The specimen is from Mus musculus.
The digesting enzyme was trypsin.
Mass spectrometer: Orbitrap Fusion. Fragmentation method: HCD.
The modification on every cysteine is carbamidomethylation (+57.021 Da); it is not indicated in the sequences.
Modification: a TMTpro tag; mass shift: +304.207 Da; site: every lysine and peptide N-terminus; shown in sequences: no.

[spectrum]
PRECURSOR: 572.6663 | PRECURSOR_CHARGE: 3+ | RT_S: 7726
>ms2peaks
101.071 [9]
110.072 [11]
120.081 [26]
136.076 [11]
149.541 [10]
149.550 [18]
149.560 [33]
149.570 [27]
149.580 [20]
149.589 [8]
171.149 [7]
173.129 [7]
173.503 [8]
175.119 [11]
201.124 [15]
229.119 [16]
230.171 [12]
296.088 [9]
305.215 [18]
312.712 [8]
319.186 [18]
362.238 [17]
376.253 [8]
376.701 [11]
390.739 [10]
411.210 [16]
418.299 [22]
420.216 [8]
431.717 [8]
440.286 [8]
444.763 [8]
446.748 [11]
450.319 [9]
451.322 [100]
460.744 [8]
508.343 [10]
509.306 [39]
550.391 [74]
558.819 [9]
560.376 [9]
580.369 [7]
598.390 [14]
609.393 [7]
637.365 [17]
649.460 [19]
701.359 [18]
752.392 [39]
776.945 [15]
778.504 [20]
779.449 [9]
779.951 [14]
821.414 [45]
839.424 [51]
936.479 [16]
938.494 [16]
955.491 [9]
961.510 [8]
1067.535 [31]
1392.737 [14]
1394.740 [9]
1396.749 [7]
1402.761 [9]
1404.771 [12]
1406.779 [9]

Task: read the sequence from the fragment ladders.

For the precursor at m/z 572.6663 in charge state 3+, the neutral mass is 1714.977 Da.

Take water plus a proton (19.018) as the start and read the y series from the C-terminus:
y1 451.322: +432.304 = K(+304.21)
y2 550.391: +99.069 = V
y3 649.460: +99.069 = V
y4 778.504: +129.044 = E
Intact peptide (MH+) less the final y ion: 937.48 = a stretch that the mass alone does not identify

b series, read from the N-terminus, beginning at a proton (1.007):
b1 362.238: +361.231 = G with the terminal +304.21
b2 509.306: +147.068 = F
b3 637.365: +128.059 = Q
b4 752.392: +115.027 = D
b5 839.424: +87.032 = S
b6 938.494: +99.070 = V
b7 1067.535: +129.041 = E
Difference between MH+ less water and the last b ion: 630.44 = a stretch that the mass alone does not identify

GFQDSVEVVK is the matched peptide, and its calculated mass is 1714.975 Da.

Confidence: 0.99
Peak labels: y1 at 451.322; y2 at 550.391; b5 at 839.424; b5-H2O at 821.414; b4 at 752.392; b2 at 509.306; b7 at 1067.535; imm(F) at 120.081; y4 at 778.504; y3 at 649.460; tag ion at 305.215; b3 at 637.365; b1 at 362.238; int. VE at 229.119; b6 at 938.494; int. VE-CO at 201.124; imm(Q) at 101.071